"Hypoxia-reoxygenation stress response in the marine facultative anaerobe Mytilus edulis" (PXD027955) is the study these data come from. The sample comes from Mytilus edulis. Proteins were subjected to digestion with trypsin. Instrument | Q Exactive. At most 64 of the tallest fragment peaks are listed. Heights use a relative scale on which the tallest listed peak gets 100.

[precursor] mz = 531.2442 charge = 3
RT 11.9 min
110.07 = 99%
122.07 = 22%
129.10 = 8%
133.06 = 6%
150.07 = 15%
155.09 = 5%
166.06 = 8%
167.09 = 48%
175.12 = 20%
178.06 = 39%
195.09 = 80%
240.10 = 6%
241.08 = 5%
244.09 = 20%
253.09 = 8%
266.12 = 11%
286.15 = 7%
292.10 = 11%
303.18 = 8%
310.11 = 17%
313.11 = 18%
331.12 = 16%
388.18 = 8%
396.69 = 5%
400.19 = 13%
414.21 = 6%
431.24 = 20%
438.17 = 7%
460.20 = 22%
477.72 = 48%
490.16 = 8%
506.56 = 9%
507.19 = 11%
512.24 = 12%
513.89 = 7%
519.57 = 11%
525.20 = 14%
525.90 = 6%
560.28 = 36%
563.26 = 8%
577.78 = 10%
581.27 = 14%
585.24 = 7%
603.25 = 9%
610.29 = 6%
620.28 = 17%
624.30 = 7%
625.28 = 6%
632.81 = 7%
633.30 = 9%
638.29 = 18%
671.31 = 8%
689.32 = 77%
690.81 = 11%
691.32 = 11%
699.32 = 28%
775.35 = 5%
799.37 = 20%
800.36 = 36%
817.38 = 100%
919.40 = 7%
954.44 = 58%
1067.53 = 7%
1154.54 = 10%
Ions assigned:
ion	m/z
y1 +R	175.12
y2 +Q	303.18
y3 +Q	431.24
y4 +E	560.28
y5 +E	689.32
y6 +Q	817.38
y7 +H	954.44
y7^2+	477.72
y8 +I	1067.53
y9^2+ +S	577.78
y11^2+ +DQ	699.32
y12^3+ +H	512.24
b2 +GH	195.09
b3 +D	310.11
b4 +Q	438.17
b5 +S	525.20
b6 +I	638.29
b7 +H	775.35
b7^2+	388.18
y2-NH3	286.15
y3-NH3	414.21
y5-H2O	671.31
y6-H2O	799.37
y6-NH3	800.36
y6-H2O^2+	400.19
y10-H2O^2+	632.81
y11-NH3^2+	690.81
b3-H2O	292.10
b5-H2O	507.19
b6-H2O	620.28
a2	167.09
a6	610.29
int. DQ	244.09
int. HD	253.09
int. HQ	266.12
int. DQS-H2O	313.11
int. DQS	331.12
H immonium	110.07
y10-H2O^2+ iso1	633.30
y11-NH3^2+ iso1	691.32
Rank 1: GHDQSIHQEEQQR, probability 99%
Mods: none | Precursor mass error: -1.7 ppm | Source protein: Polypeptide N-acetylgalactosaminyltransferase (MEDL_27625, A0A8S3RZH6) | Residues: 68-80 | Organism: Mytilus edulis | Residues whose order the peaks leave open: none